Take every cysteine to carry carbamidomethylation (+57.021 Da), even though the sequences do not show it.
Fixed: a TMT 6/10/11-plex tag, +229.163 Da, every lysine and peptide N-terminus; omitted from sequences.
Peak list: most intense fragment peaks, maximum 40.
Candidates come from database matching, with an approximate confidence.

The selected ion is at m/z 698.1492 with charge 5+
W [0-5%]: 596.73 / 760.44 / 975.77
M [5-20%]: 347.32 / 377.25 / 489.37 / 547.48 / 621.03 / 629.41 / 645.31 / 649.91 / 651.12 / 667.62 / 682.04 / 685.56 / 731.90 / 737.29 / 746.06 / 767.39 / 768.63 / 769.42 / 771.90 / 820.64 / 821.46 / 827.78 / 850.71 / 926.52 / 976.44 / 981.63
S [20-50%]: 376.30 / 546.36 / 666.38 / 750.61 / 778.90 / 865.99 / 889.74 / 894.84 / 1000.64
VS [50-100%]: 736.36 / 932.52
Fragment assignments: 376.30 y1, 489.37 y2, 546.36 y3, 347.32 y4++, 821.46 y5, 850.71 y11++, 894.84 b14++, 827.78 b18+++, 865.99 b19+++, 889.74 b20+++, 932.52 b21+++, 377.25 y1 13C, 547.48 y3 13C
Peptide call: GEQQGEWTHTAGEFYGDKDAQM(ox)GIK
Certainty: strong, 90%
Calculated monoisotopic mass: 3485.7130 Da
Explained intensity: 43%
Protein: Calnexin 1 (PAPYR_8154, A0ABQ8UFE8)
Species: Paratrimastix pyriformis
Precursor neutral mass: 3485.710 Da
Residues whose order the peaks leave open: G1-F14, Y15-K18

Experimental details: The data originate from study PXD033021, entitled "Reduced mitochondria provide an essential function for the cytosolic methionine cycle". The sample comes from Paratrimastix pyriformis. The digest was prepared with trypsin. Acquisition: CID on Orbitrap Fusion. Fragment m/z values are accurate only to about 0.5.